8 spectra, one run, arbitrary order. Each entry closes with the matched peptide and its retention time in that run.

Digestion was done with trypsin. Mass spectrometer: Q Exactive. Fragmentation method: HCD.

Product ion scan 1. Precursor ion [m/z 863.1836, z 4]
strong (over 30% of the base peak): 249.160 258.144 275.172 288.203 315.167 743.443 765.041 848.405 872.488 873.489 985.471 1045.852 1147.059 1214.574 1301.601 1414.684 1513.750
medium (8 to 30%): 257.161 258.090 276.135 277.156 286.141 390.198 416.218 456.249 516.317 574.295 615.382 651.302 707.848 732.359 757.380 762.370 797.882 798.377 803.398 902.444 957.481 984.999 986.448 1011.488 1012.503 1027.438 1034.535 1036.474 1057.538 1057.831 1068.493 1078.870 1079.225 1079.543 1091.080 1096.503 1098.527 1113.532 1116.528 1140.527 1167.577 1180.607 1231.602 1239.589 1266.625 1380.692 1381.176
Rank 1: SQVTFQYDDGKIVGIDAVVLSTQHSEEIDQK 0.99
Marked peaks: 1301.601: y11; 985.471: y8; 1414.684: y12; 275.172: y2; 315.167: b3; 258.144: y2-NH3; 848.405: y7; 1045.852: y28³⁺; 1214.574: y10; 1513.750: y13; 984.999: y18²⁺; 1034.535: y19²⁺; 390.198: y3; 732.359: b13-H2O²⁺; 257.161: y2-H2O; 276.135: int. FQ; 757.380: y13²⁺; 651.302: y11²⁺; 286.141: int. GID; 1078.870: y29³⁺; 1113.532: y9; 1091.080: y20²⁺; 707.848: y12²⁺; 416.218: b4; 1096.503: y9-NH3
Retention time: 34.6 min

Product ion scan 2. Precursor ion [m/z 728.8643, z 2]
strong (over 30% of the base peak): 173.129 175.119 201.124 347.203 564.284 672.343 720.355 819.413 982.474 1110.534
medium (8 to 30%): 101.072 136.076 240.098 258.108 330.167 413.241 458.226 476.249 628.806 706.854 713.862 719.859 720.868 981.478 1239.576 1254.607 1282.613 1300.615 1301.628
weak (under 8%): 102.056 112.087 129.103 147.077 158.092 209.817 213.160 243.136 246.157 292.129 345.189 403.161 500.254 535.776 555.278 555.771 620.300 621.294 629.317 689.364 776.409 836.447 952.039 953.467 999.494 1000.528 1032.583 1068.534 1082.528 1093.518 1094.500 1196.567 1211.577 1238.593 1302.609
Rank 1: SLEQYFGRETAR 0.99
Marked peaks: 173.129: a2; 175.119: y1; 564.284: y9²⁺; 982.474: y8-NH3; 201.124: b2; 819.413: y7-NH3; 672.343: y6-NH3; 1110.534: b9; 347.203: y3; 720.355: precursor-NH3²⁺; 1282.613: b11; 330.167: b3; 719.859: precursor-H2O²⁺; 1239.576: y10-NH3; 258.108: int. EQ; 240.098: int. EQ-H2O; 458.226: b4; 1254.607: a11; 628.806: y10²⁺; 476.249: y4; 136.076: immonium Y; 101.072: immonium Q; 981.478: b8; 158.092: y1-NH3; 621.294: b5; 555.771: b9²⁺; 1211.577: b10; 1238.593: y10-H2O; 102.056: immonium E; 689.364: y6; 1082.528: a9; 836.447: y7; 112.087: immonium R-NH3; 246.157: y2; 243.136: int. LE; 500.254: y8²⁺; 345.189: y6²⁺; 555.278: y9-H2O²⁺; 999.494: y8; 620.300: y10-NH3²⁺; 292.129: int. QY
Retention time: 19.5 min

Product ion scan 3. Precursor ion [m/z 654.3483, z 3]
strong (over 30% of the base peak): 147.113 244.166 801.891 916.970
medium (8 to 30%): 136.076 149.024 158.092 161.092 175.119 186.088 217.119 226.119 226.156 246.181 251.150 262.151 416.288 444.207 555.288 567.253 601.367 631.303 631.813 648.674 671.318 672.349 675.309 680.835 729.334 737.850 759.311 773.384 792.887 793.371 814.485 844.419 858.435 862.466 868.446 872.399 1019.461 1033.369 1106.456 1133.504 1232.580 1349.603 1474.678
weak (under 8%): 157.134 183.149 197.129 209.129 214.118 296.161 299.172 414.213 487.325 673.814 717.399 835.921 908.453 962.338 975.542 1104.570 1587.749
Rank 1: KPGMDRSDLFNVNAGIVK 0.99
Marked peaks: 916.970: y17²⁺; 801.891: b15²⁺; 244.166: y5²⁺; 147.113: y1; 246.181: y2; 868.446: y16²⁺; 648.674: precursor-NH3³⁺; 631.303: b11²⁺; 737.850: b13²⁺; 158.092: int. NA-CO; 186.088: int. NA; 601.367: y6; 793.371: b15-NH3²⁺; 814.485: y8; 226.156: b2; 416.288: y4; 680.835: b12²⁺; 773.384: b14²⁺; 858.435: b16²⁺; 444.207: b8²⁺; 792.887: b15-H2O²⁺; 908.453: y17-NH3²⁺; 487.325: y5; 414.213: b4; 209.129: b2-NH3; 214.118: int. NV
Retention time: 24.0 min

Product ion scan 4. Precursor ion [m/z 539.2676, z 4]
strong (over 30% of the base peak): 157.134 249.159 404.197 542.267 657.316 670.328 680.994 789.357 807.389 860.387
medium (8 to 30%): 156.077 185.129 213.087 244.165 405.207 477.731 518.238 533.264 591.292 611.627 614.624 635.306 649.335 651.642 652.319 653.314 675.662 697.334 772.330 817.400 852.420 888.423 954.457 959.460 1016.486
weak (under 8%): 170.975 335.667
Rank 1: LAQERYPDVQFHQTREH 0.99
Marked peaks: 670.328: y5; 680.994: y16³⁺; 807.389: y6; 157.134: a2; 404.197: y6²⁺; 657.316: y15³⁺; 542.267: y4; 954.457: y7; 156.077: y1; 697.334: y11²⁺; 185.129: b2; 591.292: y9²⁺; 652.319: y5-H2O; 213.087: int. PD; 614.624: y14³⁺; 477.731: y7²⁺; 335.667: y5²⁺
Retention time: 14.0 min

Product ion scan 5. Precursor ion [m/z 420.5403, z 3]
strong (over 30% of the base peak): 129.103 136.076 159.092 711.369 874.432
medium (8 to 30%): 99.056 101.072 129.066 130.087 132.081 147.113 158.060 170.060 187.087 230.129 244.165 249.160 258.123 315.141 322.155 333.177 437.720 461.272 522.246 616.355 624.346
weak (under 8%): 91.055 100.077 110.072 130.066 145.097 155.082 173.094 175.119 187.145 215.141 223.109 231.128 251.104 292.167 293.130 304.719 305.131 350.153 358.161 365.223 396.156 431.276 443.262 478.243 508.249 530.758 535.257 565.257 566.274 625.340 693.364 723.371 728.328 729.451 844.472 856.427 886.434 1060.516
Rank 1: AGAWYSYKGEK 0.99
Marked peaks: 159.092: immonium W; 136.076: immonium Y; 874.432: y7; 711.369: y6; 129.103: y1-H2O; 129.066: b2; 101.072: a2; 333.177: y3; 230.129: int. AW-CO; 258.123: int. AW; 322.155: int. WY-CO; 147.113: y1; 461.272: y4; 130.087: y1-NH3; 522.246: y8-NH3²⁺; 437.720: y7²⁺; 292.167: int. YK; 530.758: y8²⁺; 223.109: int. YS-CO; 856.427: y7-H2O; 693.364: y6-H2O; 1060.516: y8; 251.104: int. YS; 566.274: y9²⁺; 443.262: y4-H2O; 350.153: int. WY
Retention time: 12.8 min

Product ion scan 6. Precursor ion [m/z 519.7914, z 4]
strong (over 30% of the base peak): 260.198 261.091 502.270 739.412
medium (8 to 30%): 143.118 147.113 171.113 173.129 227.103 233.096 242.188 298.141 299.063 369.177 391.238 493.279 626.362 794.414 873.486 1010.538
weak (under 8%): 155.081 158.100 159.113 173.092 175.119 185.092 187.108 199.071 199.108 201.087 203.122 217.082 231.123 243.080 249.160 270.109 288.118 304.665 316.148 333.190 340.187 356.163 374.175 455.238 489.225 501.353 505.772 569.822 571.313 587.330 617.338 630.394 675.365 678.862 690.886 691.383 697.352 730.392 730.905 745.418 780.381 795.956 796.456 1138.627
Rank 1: VAESVIPEIKHQDEVRVK 0.99
Marked peaks: 739.412: y12²⁺; 147.113: y1; 1010.538: y8; 143.118: a2; 171.113: b2; 626.362: y10²⁺; 493.279: y12³⁺; 873.486: y7; 369.177: b4-H2O; 796.456: y13²⁺ 13C; 505.772: y8²⁺; 270.109: int. AES-H2O; 340.187: int. IPE; 795.956: y13²⁺; 730.905: y12-NH3²⁺; 745.418: y6; 691.383: y11²⁺ 13C; 1138.627: y9; 690.886: y11²⁺; 630.394: y5; 501.353: y4; 288.118: int. AES; 569.822: y9²⁺
Retention time: 17.8 min

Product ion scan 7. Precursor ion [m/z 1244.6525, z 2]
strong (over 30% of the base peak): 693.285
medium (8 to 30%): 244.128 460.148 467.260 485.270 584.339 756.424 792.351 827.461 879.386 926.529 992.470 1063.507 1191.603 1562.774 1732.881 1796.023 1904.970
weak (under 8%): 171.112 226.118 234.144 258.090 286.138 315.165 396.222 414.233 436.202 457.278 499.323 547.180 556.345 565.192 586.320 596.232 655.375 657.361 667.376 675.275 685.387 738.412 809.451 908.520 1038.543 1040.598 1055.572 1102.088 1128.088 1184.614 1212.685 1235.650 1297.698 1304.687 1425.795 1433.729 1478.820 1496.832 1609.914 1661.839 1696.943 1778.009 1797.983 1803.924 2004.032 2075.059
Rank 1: GIDKAVTAAVEELKALSVPC[+57.0215]SDSK 0.99
Marked peaks: 693.285: y6; 584.339: b6; 485.270: b5; 1796.023: b18; 879.386: y8; 1063.507: y10; 926.529: b10; 1904.970: y18; 756.424: b8; 827.461: b9; 992.470: y9; 792.351: y7; 460.148: int. PC[+57.0215]SD; 1562.774: y14; 1191.603: y11; 1732.881: y16; 467.260: b5-H2O; 244.128: int. DK; 1297.698: b13; 1609.914: b16; 1778.009: b18-H2O; 1661.839: y15; 685.387: b7; 414.233: b4; 675.275: y6-H2O; 1184.614: b12; 1803.924: y17; 1304.687: y12; 436.202: y4; 1235.650: precursor-H2O²⁺; 1055.572: b11; 1496.832: b15; 1433.729: y13; 1425.795: b14; 2004.032: y19; 738.412: b8-H2O; 556.345: a6; 1696.943: b17; 234.144: y2; 1102.088: y21²⁺; 596.232: y5; 1128.088: b22²⁺; 667.376: b7-H2O; 809.451: b9-H2O; 547.180: int. PC[+57.0215]SDS; 315.165: int. DKA; 1038.543: b11-NH3; 2075.059: y20; 258.090: int. PC[+57.0215]; 457.278: a5; 908.520: b10-H2O; 171.112: b2; 286.138: b3; 1478.820: b15-H2O; 396.222: b4-H2O
Retention time: 41.0 min

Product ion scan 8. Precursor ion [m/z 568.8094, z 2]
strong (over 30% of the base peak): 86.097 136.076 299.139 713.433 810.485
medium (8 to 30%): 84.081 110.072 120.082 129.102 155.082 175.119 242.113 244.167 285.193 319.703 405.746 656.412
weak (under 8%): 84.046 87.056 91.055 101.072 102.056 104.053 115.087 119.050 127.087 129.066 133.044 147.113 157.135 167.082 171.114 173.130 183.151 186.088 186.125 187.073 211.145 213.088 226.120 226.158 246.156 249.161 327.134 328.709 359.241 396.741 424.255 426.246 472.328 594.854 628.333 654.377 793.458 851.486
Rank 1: YYPGSPLIAR 0.99
Marked peaks: 136.076: immonium Y; 810.485: y8; 299.139: a2; 86.097: immonium L/I; 713.433: y7; 405.746: y8²⁺; 155.082: int. PG; 319.703: y6-H2O²⁺; 175.119: y1; 656.412: y6; 242.113: int. PGS; 285.193: y5²⁺; 127.087: int. PG-CO; 396.741: y8-H2O²⁺; 472.328: y4; 246.156: y2; 359.241: y3; 327.134: b2; 793.458: y8-NH3; 183.151: int. PL-CO; 328.709: y6²⁺; 211.145: int. PL
Retention time: 22.9 min